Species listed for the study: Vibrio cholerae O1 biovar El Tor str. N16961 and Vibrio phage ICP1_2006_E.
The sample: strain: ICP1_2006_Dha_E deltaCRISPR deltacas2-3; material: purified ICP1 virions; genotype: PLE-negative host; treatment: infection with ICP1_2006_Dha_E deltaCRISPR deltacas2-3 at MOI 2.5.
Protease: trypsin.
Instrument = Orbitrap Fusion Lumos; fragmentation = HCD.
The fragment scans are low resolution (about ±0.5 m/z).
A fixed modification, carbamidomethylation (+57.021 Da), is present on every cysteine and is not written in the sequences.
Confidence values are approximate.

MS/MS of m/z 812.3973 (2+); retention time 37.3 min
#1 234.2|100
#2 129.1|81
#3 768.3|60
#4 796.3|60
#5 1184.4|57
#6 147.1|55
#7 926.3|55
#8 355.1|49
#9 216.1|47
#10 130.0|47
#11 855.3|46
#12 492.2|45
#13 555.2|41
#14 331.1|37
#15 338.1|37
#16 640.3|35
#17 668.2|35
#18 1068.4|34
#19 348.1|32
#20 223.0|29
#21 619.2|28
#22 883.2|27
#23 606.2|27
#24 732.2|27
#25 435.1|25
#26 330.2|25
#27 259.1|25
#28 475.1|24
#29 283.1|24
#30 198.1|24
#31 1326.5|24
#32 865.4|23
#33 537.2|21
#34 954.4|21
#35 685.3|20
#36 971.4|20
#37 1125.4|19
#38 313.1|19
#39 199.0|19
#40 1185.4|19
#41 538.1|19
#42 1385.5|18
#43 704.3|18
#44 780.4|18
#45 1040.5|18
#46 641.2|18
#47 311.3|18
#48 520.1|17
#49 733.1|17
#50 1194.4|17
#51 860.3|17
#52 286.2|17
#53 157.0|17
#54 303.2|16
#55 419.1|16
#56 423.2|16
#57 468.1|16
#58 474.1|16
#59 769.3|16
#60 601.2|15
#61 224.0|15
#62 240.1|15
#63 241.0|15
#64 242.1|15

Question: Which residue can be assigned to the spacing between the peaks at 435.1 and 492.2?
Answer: The gap amounts to 57.1; the matching residue is glycine (G) at residue mass 57.0.

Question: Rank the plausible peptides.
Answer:
#1 M(ox)RDLSLQSANGSNSK, probability 0.99

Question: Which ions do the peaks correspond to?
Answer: [(129.1, "y1-H2O+"), (147.1, "y1+"), (234.2, "y2+"), (286.2, "b2-H2O+"), (330.2, "y3-H2O+ or y7-H2O++"), (348.1, "y3+"), (419.1, "b3+"), (435.1, "y4+"), (474.1, "y5-H2O+ or b8++"), (475.1, "y5-NH3+"), (492.2, "y5+"), (601.2, "b5-H2O+"), (606.2, "y6+"), (619.2, "b5+"), (704.3, "a6+"), (732.2, "b6+"), (860.3, "b7+")]

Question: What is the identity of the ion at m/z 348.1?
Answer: The ion y3+ gives the peak at m/z 348.1; it corresponds to the last 3 residues (NSK), charge 1+.

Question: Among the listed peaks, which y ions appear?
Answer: y1, y2, y3, y4, y5 and y6.

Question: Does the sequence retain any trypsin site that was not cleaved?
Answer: 1, namely after R2.